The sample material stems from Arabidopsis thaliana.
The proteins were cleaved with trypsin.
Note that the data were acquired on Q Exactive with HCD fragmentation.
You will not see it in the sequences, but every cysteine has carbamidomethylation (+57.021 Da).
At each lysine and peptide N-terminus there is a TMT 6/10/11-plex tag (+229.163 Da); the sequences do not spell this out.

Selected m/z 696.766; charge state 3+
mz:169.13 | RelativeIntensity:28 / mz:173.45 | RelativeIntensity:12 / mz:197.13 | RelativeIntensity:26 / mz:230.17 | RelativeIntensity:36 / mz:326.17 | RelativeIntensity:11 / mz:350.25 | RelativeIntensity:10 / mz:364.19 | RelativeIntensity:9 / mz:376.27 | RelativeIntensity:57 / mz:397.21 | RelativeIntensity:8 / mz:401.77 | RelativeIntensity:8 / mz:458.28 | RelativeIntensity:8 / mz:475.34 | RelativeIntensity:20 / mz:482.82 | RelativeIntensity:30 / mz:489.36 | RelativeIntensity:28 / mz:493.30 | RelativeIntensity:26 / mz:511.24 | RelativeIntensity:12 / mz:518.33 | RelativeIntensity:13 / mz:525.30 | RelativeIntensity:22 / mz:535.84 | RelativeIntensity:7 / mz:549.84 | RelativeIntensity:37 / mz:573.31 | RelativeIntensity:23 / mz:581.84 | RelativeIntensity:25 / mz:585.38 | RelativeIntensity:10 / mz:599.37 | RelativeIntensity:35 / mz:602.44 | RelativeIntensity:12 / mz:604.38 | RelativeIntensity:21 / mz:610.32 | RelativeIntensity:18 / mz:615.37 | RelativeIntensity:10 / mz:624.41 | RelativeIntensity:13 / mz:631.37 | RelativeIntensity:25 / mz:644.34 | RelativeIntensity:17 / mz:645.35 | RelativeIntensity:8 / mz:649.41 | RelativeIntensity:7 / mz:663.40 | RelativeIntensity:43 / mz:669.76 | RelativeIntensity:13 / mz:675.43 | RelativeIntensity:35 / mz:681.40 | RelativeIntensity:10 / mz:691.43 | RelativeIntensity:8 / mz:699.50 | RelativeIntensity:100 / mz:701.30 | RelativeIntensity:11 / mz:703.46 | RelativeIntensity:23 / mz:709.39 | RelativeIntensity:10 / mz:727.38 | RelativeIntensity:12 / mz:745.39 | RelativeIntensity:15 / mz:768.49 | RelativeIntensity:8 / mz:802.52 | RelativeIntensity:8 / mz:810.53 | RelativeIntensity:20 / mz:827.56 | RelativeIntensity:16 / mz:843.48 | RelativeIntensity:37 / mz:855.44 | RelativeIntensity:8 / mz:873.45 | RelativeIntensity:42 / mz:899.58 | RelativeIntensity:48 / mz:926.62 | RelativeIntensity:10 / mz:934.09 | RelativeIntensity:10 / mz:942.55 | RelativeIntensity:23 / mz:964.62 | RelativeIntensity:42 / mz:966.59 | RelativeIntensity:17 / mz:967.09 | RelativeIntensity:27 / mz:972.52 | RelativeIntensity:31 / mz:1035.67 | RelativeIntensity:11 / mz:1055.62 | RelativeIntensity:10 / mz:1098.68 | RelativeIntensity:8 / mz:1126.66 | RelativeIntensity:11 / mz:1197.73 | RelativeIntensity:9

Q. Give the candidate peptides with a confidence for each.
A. KM[+15.9949]WELVQPLLK (high, 99%)

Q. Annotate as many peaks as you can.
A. 230.17 is intact tag, 350.25 is y4++, 376.27 is y1, 489.36 is y2, 525.30 is b4++, 581.84 is b5++, 602.44 is y3, 631.37 is b6++, 675.43 is p-CH4SO+++, 699.50 is y4, 810.53 is y5-NH3, 827.56 is y5, 926.62 is y6, 1098.68 is b5-CH4SO, 1197.73 is b6-CH4SO
Probable co-eluting peptide: EVDATQVPVEANVVPVPDSTSNVPVVEVK, charge 5, m/z 695.98; its peaks: 458.28 is b2, 475.34 is y2, 573.31 is b3, 604.38 is y3, 644.34 is b4, 703.46 is y4, 745.39 is b5, 802.52 is y5, 873.45 is b6, 899.58 is y6, 972.52 is b7